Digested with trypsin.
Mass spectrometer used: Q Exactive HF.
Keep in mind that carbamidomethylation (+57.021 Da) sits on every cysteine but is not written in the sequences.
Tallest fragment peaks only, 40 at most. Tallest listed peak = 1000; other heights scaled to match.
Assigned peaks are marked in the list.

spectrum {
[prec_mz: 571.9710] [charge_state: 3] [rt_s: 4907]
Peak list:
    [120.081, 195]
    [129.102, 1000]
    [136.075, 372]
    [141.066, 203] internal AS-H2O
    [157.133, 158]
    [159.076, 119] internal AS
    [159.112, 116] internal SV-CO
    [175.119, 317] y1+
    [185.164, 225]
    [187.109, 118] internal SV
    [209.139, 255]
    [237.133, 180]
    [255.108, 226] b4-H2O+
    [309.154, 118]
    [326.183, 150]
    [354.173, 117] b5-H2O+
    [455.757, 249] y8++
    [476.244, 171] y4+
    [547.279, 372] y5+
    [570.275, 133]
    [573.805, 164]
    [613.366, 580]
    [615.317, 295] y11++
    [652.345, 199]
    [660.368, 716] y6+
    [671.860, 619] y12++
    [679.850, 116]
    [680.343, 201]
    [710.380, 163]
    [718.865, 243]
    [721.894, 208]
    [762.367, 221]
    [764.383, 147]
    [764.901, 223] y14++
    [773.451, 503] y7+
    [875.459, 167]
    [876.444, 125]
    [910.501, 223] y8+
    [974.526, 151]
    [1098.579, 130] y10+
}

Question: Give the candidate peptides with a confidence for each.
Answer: GGASVLMSTHILATAER
Confidence: 0.99
Other candidates: none found

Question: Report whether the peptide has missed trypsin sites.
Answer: None present.